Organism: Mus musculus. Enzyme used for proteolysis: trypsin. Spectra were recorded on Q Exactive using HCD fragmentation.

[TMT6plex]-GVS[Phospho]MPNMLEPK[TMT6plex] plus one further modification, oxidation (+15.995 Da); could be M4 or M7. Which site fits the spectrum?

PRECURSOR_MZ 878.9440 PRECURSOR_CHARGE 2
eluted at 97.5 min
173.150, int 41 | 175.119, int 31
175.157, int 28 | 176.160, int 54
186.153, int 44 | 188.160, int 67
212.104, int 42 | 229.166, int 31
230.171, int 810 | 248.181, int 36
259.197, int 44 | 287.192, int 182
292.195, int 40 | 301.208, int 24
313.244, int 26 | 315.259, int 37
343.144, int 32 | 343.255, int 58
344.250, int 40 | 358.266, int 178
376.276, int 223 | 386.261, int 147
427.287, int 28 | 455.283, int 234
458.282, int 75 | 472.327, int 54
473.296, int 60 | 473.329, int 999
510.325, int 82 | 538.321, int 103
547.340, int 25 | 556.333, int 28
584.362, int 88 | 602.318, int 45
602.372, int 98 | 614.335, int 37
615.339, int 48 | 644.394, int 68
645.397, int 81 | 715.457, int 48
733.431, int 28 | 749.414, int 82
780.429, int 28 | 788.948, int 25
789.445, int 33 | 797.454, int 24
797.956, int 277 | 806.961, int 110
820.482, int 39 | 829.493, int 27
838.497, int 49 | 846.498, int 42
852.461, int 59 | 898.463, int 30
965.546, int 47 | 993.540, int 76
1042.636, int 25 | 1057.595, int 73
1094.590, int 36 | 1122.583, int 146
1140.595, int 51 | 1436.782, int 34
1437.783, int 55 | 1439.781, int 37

The site is M4, that is, [TMT6plex]-GVS[Phospho]M[Oxidation]PNMLEPK[TMT6plex]. Judged by y5 at 846.498 and y7 at 1057.595, the fit is to M4 and not to M7.

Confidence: almost certain, 99%
Ion assignments: 212.104 = internal-PN; 230.171 = cleaved tag; 259.197 = a1; 287.192 = b1; 343.144 = internal-PNM; 358.266 = a2; 376.276 = y1; 386.261 = b2; 455.283 = b3-H3PO4; 473.329 = y2; 584.362 = y3-H2O; 602.318 = b4-H3PO4; 602.372 = y3; 715.457 = y4; 846.498 = y5; 1057.595 = y7